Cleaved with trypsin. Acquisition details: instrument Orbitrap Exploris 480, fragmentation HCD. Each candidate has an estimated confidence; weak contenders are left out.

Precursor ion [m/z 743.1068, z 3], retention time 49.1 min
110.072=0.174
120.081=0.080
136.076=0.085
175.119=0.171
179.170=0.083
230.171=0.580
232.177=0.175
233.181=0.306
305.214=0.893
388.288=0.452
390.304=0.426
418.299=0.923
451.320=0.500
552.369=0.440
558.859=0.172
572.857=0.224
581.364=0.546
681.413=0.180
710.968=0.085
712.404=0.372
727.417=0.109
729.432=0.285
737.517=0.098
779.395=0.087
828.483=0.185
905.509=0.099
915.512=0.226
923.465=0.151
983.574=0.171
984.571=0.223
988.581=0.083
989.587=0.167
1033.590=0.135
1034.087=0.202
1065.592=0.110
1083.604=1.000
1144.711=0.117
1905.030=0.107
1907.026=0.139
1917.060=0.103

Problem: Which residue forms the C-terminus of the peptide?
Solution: Lysine (K)

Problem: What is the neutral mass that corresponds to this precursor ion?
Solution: From (m/z − 1.00728) × 3 we get 2226.299 Da.

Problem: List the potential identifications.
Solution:
1. [TMTpro]-LYMK[TMTpro]PASFETK[TMTpro] [99%]

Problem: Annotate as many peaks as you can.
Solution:
451.320,y1
552.369,y2
681.413,y3
828.483,y4
915.512,y5
1083.604,y7
905.509,y10++
418.299,b1
581.364,b2
712.404,b3
1144.711,b4
572.857,b4++
1065.592,y7-H2O
390.304,a1
727.417,internal-YMK[TMTpro]
120.081,F immonium
136.076,Y immonium
305.214,cleaved tag

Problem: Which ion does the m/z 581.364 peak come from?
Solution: The ion at m/z 581.364 is b2, corresponding to the first 2 residues (LY), charge 1+.